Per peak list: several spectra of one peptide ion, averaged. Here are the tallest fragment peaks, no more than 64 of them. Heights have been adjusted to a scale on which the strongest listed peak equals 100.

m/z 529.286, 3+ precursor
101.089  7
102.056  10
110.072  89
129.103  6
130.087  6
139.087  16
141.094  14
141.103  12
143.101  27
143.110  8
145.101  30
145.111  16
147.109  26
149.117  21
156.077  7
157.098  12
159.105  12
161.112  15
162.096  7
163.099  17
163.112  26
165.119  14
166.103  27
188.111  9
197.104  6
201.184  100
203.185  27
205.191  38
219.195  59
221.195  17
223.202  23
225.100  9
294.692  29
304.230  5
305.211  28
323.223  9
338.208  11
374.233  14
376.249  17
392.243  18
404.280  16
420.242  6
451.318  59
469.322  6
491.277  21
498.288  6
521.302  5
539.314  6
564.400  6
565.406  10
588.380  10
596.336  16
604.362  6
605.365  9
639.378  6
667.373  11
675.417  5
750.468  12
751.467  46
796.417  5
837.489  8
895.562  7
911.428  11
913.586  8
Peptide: [iTRAQ8plex]-SFGAEDSHK[iTRAQ8plex] (99%)
Mods: an iTRAQ 8-plex tag on the N-terminus and an iTRAQ 8-plex tag on K9
Calculated mass: 1584.8357 Da
From protein: Transcription antitermination protein NusB (nusB, P0A780)
Species: Escherichia coli
Residues whose order the peaks leave open: none
Explained peaks:
m/z 451.32: y1
m/z 588.38: y2
m/z 294.69: y2++
m/z 675.42: y3
m/z 338.21: y3++
m/z 392.24: b1
m/z 539.31: b2
m/z 596.34: b3
m/z 667.37: b4
m/z 796.42: b5
m/z 521.30: b2-H2O
m/z 639.38: a4
m/z 102.06: immonium E
m/z 110.07: immonium H
m/z 305.21: intact tag

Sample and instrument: The analysed material came from Escherichia coli. Fragmentation mode: HCD.